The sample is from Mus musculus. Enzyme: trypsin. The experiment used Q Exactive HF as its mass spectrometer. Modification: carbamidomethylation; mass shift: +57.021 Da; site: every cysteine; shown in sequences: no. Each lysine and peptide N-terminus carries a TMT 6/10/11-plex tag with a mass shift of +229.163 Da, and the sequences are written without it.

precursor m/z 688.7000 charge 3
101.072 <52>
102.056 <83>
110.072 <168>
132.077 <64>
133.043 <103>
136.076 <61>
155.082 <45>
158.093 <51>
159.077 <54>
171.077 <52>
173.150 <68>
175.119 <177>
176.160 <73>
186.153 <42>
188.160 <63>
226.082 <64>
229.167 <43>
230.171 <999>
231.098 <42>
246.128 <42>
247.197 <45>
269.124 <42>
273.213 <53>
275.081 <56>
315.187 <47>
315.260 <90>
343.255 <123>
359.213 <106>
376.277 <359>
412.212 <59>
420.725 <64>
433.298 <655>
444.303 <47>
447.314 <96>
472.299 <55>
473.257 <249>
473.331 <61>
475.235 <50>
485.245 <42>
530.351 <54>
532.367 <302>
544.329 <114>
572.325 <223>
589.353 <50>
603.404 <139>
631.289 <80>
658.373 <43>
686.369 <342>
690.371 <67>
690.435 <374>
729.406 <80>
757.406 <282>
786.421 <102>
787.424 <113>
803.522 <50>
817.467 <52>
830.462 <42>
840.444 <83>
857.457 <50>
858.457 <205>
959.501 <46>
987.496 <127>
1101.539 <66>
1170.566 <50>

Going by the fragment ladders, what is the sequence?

Neutral mass 2063.078 Da (precursor m/z 688.7000, 3+).

y ions read from the C-terminal end; the starting point is water plus a proton (19.018):
y1 376.277: +357.259 = K(+229.16)
y2 433.298: +57.021 = G
y3 532.367: +99.069 = V
y4 603.404: +71.037 = A
y5 690.435: +87.031 = S
y6 803.522: +113.087 = L/I
Step from the final y ion to the whole peptide (MH+): 1260.56 = an unread stretch

From the N-terminus, the b series, with one proton (1.007) as its origin:
b1 359.213: +358.206 = E with the terminal +229.16
b2 473.257: +114.044 = N
b3 572.325: +99.068 = V
b4 686.369: +114.044 = N
b5 757.406: +71.037 = A
b6 858.457: +101.051 = T
b7 987.496: +129.039 = E
b8 1101.539: +114.043 = N

Joining the ladders at b 1101.539 and y 803.522: 160.03 = C(+57.02)

It matches ENVNATENCISAVGK, which is 2063.072 Da by calculation. Note that the steps do not separate L from I.

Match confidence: 99%
Peaks accounted for:
- 376.277: y1+
- 433.298: y2+
- 532.367: y3+
- 603.404: y4+
- 690.435: y5+
- 803.522: y6+
- 359.213: b1+
- 473.257: b2+
- 572.325: b3+
- 686.369: b4+
- 757.406: b5+
- 858.457: b6+
- 987.496: b7+
- 1101.539: b8+
- 840.444: b6-H2O+
- 544.329: a3+
- 658.373: a4+
- 729.406: a5+
- 830.462: a6+
- 959.501: a7+
- 159.077: internal SA
- 231.098: internal TE
- 275.081: internal NC
- 102.056: E immonium
- 133.043: C(cam) immonium
- 230.171: cleaved tag